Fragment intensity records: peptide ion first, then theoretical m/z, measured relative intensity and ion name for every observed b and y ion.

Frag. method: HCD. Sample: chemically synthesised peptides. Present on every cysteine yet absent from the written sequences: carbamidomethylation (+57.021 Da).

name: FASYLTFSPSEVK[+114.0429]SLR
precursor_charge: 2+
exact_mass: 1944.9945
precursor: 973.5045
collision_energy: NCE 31
mz_values: [1029.569, 1116.601, 1364.717, 1263.669, 1477.801, 306.145, 219.113, 716.441, 375.235, 469.208, 515.288, 582.292, 617.373, 932.516, 175.119, 558.804, 683.340, 830.408, 845.484, 1640.864, 682.862, 739.404, 864.452, 917.440, 1727.896, 632.338]
intensity_values: [1.000, 0.840, 0.630, 0.550, 0.180, 0.150, 0.120, 0.070, 0.060, 0.060, 0.060, 0.050, 0.050, 0.050, 0.040, 0.040, 0.040, 0.030, 0.030, 0.030, 0.020, 0.020, 0.020, 0.020, 0.020, 0.010]
assignment: ["y8", "y9", "y11", "y10", "y12", "b3", "b2", "y5", "y3", "b4", "y8++", "b5", "y4", "y7", "y1", "y9++", "b6", "b7", "y6", "y13", "y11++", "y12++", "y14++", "b8", "y14", "y10++"]

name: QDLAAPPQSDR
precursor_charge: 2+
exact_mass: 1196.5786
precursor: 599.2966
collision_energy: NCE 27
mz_values: [699.342, 770.379, 350.175, 841.416, 244.093, 357.177, 428.214, 954.500, 499.251, 602.289, 175.119, 385.693, 1069.527, 377.178]
intensity_values: [1.000, 0.270, 0.220, 0.220, 0.160, 0.140, 0.110, 0.110, 0.100, 0.060, 0.040, 0.020, 0.020, 0.010]
assignment: ["y6", "y7", "y6++", "y8", "b2", "b3", "b4", "y9", "b5", "y5", "y1", "y7++", "y10", "y3"]

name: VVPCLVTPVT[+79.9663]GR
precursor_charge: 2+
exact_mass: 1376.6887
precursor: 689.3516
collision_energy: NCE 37
mz_values: [232.140, 609.276, 710.323, 922.476, 809.392, 175.119, 199.144, 590.283, 1179.559, 296.197, 456.228]
intensity_values: [1.000, 0.780, 0.750, 0.530, 0.520, 0.340, 0.330, 0.190, 0.120, 0.080, 0.080]
assignment: ["y2", "y5", "y6", "y8", "y7", "y1", "b2", "y10++", "y10", "b3", "b4"]

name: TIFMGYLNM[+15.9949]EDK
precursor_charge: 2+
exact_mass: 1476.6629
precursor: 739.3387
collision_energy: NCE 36
mz_values: [215.139, 985.430, 652.261, 362.207, 538.218, 765.345, 262.140, 1116.470, 391.182, 1263.538, 928.408, 147.113]
intensity_values: [1.000, 0.380, 0.240, 0.210, 0.190, 0.190, 0.150, 0.140, 0.110, 0.090, 0.080, 0.060]
assignment: ["b2", "y8", "y5", "b3", "y4", "y6", "y2", "y9", "y3", "y10", "y7", "y1"]

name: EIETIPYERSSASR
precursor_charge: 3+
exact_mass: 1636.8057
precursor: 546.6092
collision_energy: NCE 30
mz_values: [526.760, 698.347, 633.826, 583.302, 243.134, 478.233, 332.180, 175.119]
intensity_values: [1.000, 0.460, 0.300, 0.150, 0.030, 0.030, 0.020, 0.010]
assignment: ["y9++", "y12++", "y11++", "y10++", "b2", "y8++", "y6++", "y1"]

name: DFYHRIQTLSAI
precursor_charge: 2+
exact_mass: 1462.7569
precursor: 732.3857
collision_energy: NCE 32
mz_values: [531.262, 631.320, 480.738, 587.804, 203.139, 132.102, 263.103, 666.838, 719.326, 960.469, 1038.605, 832.410, 901.547, 290.171, 1174.600, 1061.516, 563.225, 519.806, 1201.669, 1261.632, 601.338, 416.709, 426.166, 504.303, 1332.670, 403.255, 674.872, 632.361]
intensity_values: [1.000, 0.670, 0.583, 0.472, 0.275, 0.231, 0.220, 0.209, 0.187, 0.187, 0.154, 0.143, 0.143, 0.121, 0.121, 0.110, 0.088, 0.055, 0.055, 0.055, 0.044, 0.033, 0.033, 0.033, 0.033, 0.022, 0.022, 0.011]
assignment: ["b8++", "b10++", "b7++", "b9++", "y2", "y1", "b2", "b11++", "b5", "b7", "y9", "b6", "y8", "y3", "b9", "b8", "b4", "y9++", "y10", "b10", "y10++", "b6++", "b3", "y5", "b11", "y4", "y11++", "y6"]

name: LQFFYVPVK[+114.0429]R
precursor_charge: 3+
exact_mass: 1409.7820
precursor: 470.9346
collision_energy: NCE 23
mz_values: [613.378, 307.193, 699.350, 536.287, 242.150, 798.419, 417.257, 516.325, 585.327, 356.727, 389.218, 712.446, 875.510, 649.356, 438.259]
intensity_values: [1.000, 0.660, 0.370, 0.090, 0.070, 0.060, 0.050, 0.050, 0.040, 0.030, 0.030, 0.030, 0.030, 0.020, 0.010]
assignment: ["y4", "y4++", "b5", "b4", "b2", "b6", "y2", "y3", "y8++", "y5++", "b3", "y5", "y6", "y9++", "y6++"]